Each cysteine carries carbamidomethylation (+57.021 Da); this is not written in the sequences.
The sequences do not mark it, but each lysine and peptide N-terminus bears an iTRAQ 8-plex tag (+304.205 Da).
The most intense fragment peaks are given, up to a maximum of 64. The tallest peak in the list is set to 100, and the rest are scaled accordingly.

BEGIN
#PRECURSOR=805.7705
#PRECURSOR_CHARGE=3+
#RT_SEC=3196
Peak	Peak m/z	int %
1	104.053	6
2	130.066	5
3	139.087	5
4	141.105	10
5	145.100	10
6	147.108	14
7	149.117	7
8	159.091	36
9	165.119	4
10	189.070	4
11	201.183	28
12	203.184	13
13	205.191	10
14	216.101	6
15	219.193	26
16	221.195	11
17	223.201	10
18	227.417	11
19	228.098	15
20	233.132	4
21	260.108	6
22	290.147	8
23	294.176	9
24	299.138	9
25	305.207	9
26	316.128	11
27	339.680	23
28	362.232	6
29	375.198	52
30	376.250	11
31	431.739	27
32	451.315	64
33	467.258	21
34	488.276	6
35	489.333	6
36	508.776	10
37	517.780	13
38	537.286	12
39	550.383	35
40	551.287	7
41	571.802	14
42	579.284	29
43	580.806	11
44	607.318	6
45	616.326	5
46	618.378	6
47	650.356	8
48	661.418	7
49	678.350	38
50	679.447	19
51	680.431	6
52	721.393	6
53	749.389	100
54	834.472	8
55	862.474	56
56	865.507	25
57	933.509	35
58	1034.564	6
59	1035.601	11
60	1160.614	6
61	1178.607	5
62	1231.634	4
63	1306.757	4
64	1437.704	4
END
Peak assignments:
| m/z | ion |
|---|---|
| 451.315 | y1 +K |
| 550.383 | y2 +V |
| 865.507 | y4 +WE |
| 1035.601 | y6 +GL |
| 362.232 | b1 +G |
| 579.284 | b3 +GC |
| 678.350 | b4 +V |
| 749.389 | b5 +A |
| 862.474 | b6 +L |
| 933.509 | b7 +A |
| 1034.564 | b8 +T |
| 1178.607 | b10 +GS |
| 1437.704 | b13 +AMG |
| 661.418 | y3-H2O |
| 1231.634 | b11-H2O |
| 551.287 | a3 |
| 650.356 | a4 |
| 721.393 | a5 |
| 834.472 | a6 |
| 316.128 | int WE |
| 104.053 | imm. M |
| 159.091 | imm. W |
Call: GGCVALATGSAMGLWEVK
Reliability: very high
Next best: none close
Modified residues: only the fixed ones
Elemental formula: C92[13C]14H175N27[15N]2O30S2
Monoisotopic mass: 2414.2911 Da
Intensity explained: 51%
Bonds covered: 13 of 17
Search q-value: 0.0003

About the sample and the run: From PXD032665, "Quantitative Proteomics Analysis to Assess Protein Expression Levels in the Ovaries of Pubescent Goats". Sample origin: Capra hircus. Experimental condition: strain: Anhui white goat; material: ovary; itraq mix: prepubertal and pubertal ovaries. Protein digestion was performed with trypsin. Spectra from Q Exactive HF.